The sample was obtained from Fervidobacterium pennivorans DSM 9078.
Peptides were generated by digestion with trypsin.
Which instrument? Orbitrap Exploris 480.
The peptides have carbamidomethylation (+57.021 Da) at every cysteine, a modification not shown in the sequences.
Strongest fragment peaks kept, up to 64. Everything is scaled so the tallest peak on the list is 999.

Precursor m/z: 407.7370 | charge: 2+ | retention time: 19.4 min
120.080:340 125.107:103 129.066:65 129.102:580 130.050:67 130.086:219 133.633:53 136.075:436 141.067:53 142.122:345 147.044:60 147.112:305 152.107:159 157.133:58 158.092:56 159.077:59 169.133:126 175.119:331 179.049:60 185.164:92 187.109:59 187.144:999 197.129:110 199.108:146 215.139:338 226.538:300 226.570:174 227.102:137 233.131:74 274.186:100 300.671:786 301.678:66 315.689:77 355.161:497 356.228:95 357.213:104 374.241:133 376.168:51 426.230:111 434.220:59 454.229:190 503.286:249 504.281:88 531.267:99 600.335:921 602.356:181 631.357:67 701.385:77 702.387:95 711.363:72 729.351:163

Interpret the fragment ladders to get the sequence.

Given a precursor m/z of 407.7370 and a charge of 2+, the neutral mass equals 813.459 Da.

y-ion ladder, read starting at the C-terminus, from H2O plus a proton (19.018):
y1 147.112: +128.094 = K
y3 374.241: +227.129 = a gap consistent with A + R, or L/I + N, or Q + V
y4 503.286: +129.045 = E
y5 600.335: +97.049 = P
y6 701.385: +101.050 = T
From the last y ion to the intact peptide (MH+): 113.08 = L/I

These singly charged ions give only part of the sequence: LTPE<gap 227.129>K. I and L are not distinguished.

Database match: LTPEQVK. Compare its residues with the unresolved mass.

Gap 227.129 -> QV (227.127)
Total: 813.460 Da calculated, 813.459 Da from the precursor.

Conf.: very strong
Matched peaks: y1-H2O 129.102; y1-NH3 130.086; y1 147.112; a2 187.144; b2-H2O 197.129; int. TP 199.108; b2 215.139; int. PE 227.102; y5++ 300.671; int. PEQ 355.161; y3-H2O 356.228; y3-NH3 357.213; y3 374.241; int. PEQV 454.229; y4 503.286; y5 600.335; y6 701.385